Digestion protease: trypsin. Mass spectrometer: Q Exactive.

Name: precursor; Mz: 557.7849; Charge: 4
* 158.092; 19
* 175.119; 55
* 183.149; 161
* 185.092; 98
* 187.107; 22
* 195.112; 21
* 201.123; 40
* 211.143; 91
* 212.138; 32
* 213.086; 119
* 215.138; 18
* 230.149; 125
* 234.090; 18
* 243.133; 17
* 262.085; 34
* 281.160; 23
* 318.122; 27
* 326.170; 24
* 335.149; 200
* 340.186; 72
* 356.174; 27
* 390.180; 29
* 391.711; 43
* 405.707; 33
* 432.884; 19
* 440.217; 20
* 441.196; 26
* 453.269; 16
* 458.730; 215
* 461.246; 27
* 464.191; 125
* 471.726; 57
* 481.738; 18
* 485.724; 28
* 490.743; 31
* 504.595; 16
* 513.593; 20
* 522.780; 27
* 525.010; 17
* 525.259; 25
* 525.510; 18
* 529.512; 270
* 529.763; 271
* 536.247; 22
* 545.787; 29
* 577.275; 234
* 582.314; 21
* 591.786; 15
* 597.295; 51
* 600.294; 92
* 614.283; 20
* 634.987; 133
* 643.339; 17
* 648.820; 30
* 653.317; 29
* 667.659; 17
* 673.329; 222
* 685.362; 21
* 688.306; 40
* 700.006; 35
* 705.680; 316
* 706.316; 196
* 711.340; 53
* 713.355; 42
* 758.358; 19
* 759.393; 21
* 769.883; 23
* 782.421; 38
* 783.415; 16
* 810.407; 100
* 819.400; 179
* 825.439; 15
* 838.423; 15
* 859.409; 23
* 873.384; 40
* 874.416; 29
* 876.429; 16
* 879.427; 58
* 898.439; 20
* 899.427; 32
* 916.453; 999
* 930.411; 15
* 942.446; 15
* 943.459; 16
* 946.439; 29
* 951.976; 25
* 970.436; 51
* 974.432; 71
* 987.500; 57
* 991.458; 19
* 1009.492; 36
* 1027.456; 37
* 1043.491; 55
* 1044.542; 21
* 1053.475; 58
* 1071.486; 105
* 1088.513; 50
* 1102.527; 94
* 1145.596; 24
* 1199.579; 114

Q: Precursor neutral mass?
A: With 1.00728 as the proton mass, (m/z − 1.00728) × 4 = 2227.110 Da.

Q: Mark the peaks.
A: 175.12 [y1], 335.15 [y2], 464.19 [y3], 577.28 [y4], 706.32 [y5], 819.40 [y6], 916.45 [y7], 458.73 [y7(2+)], 1044.54 [y8], 522.78 [y8(2+)], 1145.60 [y9], 653.32 [y10(2+)], 597.30 [y14(3+)], 951.98 [y15(2+)], 634.99 [y15(3+)], 1009.49 [y16(2+)], 673.33 [y16(3+)], 705.68 [y17(3+)], 529.51 [y17(4+)], 211.14 [b2], 326.17 [b3], 158.09 [y1-NH3], 318.12 [y2-NH3], 688.31 [y5-H2O], 898.44 [y7-H2O], 899.43 [y7-NH3], 943.46 [y15-NH3(2+)], 183.15 [a2], 185.09 [int. PD-CO], 212.14 [int. TK-H2O], 213.09 [int. PD], 215.14 [int. LE-CO], 230.15 [int. TK], 234.09 [int. C[Carbamidomethyl]T-CO], 243.13 [int. LE], 262.09 [int. C[Carbamidomethyl]T], 340.19 [int. PLE], 390.18 [int. C[Carbamidomethyl]TK], 441.20 [int. PDLD], 453.27 [int. PLEI], 582.31 [int. PLEIE], 711.34 [int. PDLDRN], 529.76 [y17(4+) M+1]

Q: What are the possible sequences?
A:
- IPDLDRNVC[Carbamidomethyl]TKPLEIEC[Carbamidomethyl]R (0.99)